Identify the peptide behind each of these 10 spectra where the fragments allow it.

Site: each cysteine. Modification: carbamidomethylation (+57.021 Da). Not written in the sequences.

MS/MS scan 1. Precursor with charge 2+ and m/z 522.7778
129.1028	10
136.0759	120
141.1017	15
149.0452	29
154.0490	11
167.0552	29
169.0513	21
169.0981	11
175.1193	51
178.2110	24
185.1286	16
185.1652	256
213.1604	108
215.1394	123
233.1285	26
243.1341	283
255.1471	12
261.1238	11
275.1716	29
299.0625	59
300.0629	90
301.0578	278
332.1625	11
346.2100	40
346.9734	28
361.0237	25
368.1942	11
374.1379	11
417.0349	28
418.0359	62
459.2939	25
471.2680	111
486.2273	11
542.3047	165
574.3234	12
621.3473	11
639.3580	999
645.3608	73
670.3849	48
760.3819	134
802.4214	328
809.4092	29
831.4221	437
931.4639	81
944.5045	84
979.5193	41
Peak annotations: y1 +R 175.1193; y5 471.2680; y6 +A 542.3047; y7 +P 639.3580; y8 +Y 802.4214; y9 +E 931.4639; b2 +LE 243.1341; y2-NH3 255.1471; a2 215.1394; internal PA-CO 141.1017; internal PA 169.0981; internal YP-CO 233.1285; internal YP 261.1238; internal YPA 332.1625; internal PAGAA 368.1942; imm(Y) 136.0759
Suggested sequence: LEYPAGAAPR
Certainty: 99%
Alternative assignments: none found
From protein: Telomerase-binding protein EST1A isoform X1 (LOC113506987, A0A7E5WZL5)
Taxon: Trichoplusia ni

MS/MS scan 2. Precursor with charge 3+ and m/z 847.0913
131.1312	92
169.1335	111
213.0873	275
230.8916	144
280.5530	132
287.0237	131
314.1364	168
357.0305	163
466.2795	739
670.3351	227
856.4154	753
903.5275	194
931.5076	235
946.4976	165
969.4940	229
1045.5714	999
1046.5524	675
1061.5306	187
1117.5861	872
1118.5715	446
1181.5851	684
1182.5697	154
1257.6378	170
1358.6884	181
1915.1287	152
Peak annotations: y4 466.2795; y6 +GM(ox) 670.3351; y7 +W 856.4154; y8 +L 969.4940; y10 +PD 1181.5851; b9 931.5076; b10 +N 1045.5714; b12 +PD 1257.6378; b13 +T 1358.6884; y10-CH4SO 1117.5861; a2 169.1335; a9 903.5275; internal PD 213.0873; internal PDT 314.1364
Suggested sequence: VPPRPMPGVNPDTPDLWGM(ox)PPPR
Certainty: 90%
Alternative assignments: none found

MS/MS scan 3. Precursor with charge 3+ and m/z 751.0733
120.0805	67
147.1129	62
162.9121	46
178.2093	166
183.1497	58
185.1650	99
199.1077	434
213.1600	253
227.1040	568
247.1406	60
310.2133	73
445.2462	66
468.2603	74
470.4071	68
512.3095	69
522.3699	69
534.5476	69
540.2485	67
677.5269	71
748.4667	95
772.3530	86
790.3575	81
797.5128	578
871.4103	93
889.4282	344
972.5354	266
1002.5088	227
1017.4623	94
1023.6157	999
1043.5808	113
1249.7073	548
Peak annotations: y1 +K 147.1129; y7 797.5128; y9 +PE 1023.6157; y9++ 512.3095; y11 +PE 1249.7073; b4 445.2462; b7 +EDT 790.3575; b8 +V 889.4282; b9 +L 1002.5088; b7-H2O 772.3530; b8-H2O 871.4103; internal VL-CO 185.1650; internal PE-CO 199.1077; internal VL 213.1600; internal PE 227.1040; internal VLP 310.2133; internal PIVVL 522.3699
Suggested sequence: TTNKEDTVLPEPEPIVVLEK
Certainty: 90%
Alternative assignments: none found
From protein: Uncharacterized protein LOC113502899 isoform X1 (LOC113502899, A0A7E5WI57)
Taxon: Trichoplusia ni

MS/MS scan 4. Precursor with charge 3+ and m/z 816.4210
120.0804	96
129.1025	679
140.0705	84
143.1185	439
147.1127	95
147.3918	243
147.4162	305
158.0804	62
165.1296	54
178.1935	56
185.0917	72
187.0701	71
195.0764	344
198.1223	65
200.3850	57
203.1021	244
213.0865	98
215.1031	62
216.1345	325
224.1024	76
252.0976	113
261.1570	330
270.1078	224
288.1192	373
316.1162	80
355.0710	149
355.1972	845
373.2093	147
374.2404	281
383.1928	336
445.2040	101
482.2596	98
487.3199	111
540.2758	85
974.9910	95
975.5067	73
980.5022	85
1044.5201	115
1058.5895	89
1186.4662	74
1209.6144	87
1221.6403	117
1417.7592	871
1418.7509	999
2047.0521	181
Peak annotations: y1 +K 147.1127; y2 +N 261.1570; y3 +L 374.2404; y4 +I 487.3199; y10 1221.6403; y12 +PV 1417.7592; y18 2047.0521; b3 +ETG 288.1192; y1-H2O 129.1025; b2-H2O 213.0865; b3-H2O 270.1078; b4-H2O 383.1928; b5-H2O 482.2596; b12-NH3 1209.6144; a2 203.1021; internal DAE 316.1162; imm(F) 120.0804; y12 iso1 1418.7509
Suggested sequence: ETGIVDAESKPVLENCFAILNK
Certainty: 90%
Alternative assignments: none found
From protein: Uncharacterized protein LOC113508315 (LOC113508315, A0A7E5X338)
Taxon: Trichoplusia ni

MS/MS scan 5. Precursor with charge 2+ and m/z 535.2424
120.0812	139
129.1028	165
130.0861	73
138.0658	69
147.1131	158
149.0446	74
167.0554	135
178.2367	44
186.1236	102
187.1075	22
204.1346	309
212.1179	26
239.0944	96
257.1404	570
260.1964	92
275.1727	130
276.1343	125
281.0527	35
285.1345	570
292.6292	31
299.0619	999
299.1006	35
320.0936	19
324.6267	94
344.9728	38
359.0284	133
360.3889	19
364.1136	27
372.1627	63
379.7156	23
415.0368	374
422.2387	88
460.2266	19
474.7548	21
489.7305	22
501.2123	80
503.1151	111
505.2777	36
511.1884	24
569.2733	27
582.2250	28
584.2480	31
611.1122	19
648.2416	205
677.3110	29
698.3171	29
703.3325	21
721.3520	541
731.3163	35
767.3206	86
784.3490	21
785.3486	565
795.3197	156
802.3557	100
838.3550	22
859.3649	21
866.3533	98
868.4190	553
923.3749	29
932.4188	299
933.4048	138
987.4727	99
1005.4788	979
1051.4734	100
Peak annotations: y1 +K 147.1131; y2 +G 204.1346; y3 +A 275.1727; y4 +F 422.2387; y5 +M(ox) 569.2733; y6 +E 698.3171; y7 +S 785.3486; y8 +F 932.4188; b2 +HF 285.1345; b3 +S 372.1627; b4 +E 501.2123; b5 +M(ox) 648.2416; b5++ 324.6267; b6 +F 795.3197; b7 +A 866.3533; b8 +G 923.3749; y1-H2O 129.1028; y1-NH3 130.0861; y2-H2O 186.1236; y2-NH3 187.1075; y5-CH4SO 505.2777; y7-CH4SO 721.3520; y8-CH4SO 868.4190; b5-CH4SO 584.2480; b6-CH4SO 731.3163; b7-CH4SO 802.3557; a2 257.1404; a6 767.3206; a7 838.3550; internal FAG 276.1343; internal FSEM(ox) 511.1884; imm(F) 120.0812
Suggested sequence: HFSEM(ox)FAGK
Certainty: 99%
Alternative assignments: none found
From protein: Hydroxysteroid dehydrogenase-like protein 2 (LOC113494723, A0A7E5VKX6)
Taxon: Trichoplusia ni

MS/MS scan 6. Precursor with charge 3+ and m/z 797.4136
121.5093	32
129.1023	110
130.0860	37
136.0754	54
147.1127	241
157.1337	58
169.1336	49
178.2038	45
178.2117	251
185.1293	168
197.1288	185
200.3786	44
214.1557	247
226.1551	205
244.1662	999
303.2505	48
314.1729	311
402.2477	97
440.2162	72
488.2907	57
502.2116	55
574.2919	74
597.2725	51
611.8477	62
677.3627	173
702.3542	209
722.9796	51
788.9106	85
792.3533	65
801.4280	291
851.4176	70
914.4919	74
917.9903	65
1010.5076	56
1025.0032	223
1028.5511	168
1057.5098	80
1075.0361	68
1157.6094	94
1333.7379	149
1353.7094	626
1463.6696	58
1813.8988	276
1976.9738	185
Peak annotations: y1 +K 147.1127; y2 +P 244.1662; y12 1333.7379; b2 +LA 185.1293; b3 +E 314.1729; b9 1057.5098; b16 1813.8988; b17 +Y 1976.9738; y1-H2O 129.1023; y1-NH3 130.0860; y2-H2O 226.1551; a2 157.1337; imm(Y) 136.0754
Suggested sequence: LAELEKEEDLRMEGGLYAVPK
Certainty: 90%
Alternative assignments: none found

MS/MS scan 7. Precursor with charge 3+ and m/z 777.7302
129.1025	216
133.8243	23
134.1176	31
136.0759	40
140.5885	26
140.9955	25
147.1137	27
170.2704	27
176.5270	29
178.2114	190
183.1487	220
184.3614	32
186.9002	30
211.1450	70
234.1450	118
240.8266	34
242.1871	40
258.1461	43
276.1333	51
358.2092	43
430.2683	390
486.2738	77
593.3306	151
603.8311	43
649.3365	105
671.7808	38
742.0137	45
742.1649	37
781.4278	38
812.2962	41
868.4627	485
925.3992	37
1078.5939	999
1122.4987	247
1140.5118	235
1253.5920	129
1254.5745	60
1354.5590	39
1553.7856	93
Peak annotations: y1 +K 147.1137; y2 +S 234.1450; y4 +PV 430.2683; y5 +Y 593.3306; y7 +FQ 868.4627; y9 +PI 1078.5939; b2 +KI 242.1871; b10 1140.5118; b11 +L 1253.5920; y1-H2O 129.1025; b10-H2O 1122.4987; internal IP-CO 183.1487; internal IP 211.1450; internal FQ 276.1333; internal PIFQ 486.2738; internal PIFQY 649.3365; imm(Y) 136.0759
Suggested sequence: KIPDPDEEESLPIFQYPVSK
Certainty: 90%
Alternative assignments: none found
From protein: RCC1-like G exchanging factor-like protein (LOC113501727, A0A7E5WEZ6)
Taxon: Trichoplusia ni

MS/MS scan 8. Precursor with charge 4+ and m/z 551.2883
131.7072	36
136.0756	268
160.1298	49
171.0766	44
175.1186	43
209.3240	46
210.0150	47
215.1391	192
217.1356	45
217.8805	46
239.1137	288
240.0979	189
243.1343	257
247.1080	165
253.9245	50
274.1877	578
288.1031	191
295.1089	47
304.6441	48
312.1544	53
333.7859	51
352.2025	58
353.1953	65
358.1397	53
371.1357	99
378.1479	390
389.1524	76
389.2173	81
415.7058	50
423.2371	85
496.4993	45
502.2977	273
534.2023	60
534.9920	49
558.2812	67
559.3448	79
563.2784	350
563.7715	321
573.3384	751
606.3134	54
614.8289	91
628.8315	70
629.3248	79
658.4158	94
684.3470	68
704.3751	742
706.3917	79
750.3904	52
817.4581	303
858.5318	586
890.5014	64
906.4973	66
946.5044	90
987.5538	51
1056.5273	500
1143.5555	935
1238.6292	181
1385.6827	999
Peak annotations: y1 +R 175.1186; y2 +V 274.1877; y3 +D 389.2173; y4 +L 502.2977; y5 +A 573.3384; y6 +M 704.3751; y7 +I 817.4581; y8 +E 946.5044; b2 +TH 239.1137; b3 +L 352.2025; b4 +A 423.2371; b10 1056.5273; b11 +S 1143.5555; b12++ +L 628.8315; b13 +E 1385.6827; b11-H2O++ 563.2784; b11-NH3++ 563.7715; b12-H2O 1238.6292; b13-H2O++ 684.3470; internal LE-CO 215.1391; internal LE 243.1343
Suggested sequence: THLAPHGDLNSLEIMALDVR
Certainty: 99%
Alternative assignments: none found
From protein: Nuclear pore complex protein Nup133 (LOC113492995, A0A7E5VE26)
Taxon: Trichoplusia ni

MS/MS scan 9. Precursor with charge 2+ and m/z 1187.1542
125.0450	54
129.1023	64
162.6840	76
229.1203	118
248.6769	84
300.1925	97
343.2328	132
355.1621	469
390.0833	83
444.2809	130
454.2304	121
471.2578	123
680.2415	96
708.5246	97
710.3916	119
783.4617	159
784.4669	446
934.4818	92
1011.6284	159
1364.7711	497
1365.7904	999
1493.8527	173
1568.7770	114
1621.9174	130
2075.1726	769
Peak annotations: y3 +PVK 343.2328; y4 +T 444.2809; y7 +PIE 783.4617; y13 1364.7711; b2 +DI 229.1203; y1-H2O 129.1023
Suggested sequence: DIAPEQVQKPAADVKPIETPVK
Certainty: 60%
Alternative assignments: none found

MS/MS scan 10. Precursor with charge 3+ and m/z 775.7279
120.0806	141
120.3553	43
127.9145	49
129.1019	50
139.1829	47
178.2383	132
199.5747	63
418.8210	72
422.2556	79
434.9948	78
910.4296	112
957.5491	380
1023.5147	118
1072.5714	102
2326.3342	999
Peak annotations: y9 957.5491; y10 +D 1072.5714; b8 910.4296; b9 +L 1023.5147; y1-H2O 129.1019; imm(F) 120.0806
Suggested sequence: KFDGVESFLTEDPMDLLLAGK
Certainty: 60%
Alternative assignments: none found

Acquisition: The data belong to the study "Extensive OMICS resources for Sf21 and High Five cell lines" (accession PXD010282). Species listed for the study: Spodoptera frugiperda and Trichoplusia ni. Digestion: trypsin. Note that fragments of known charge are reported as if singly charged.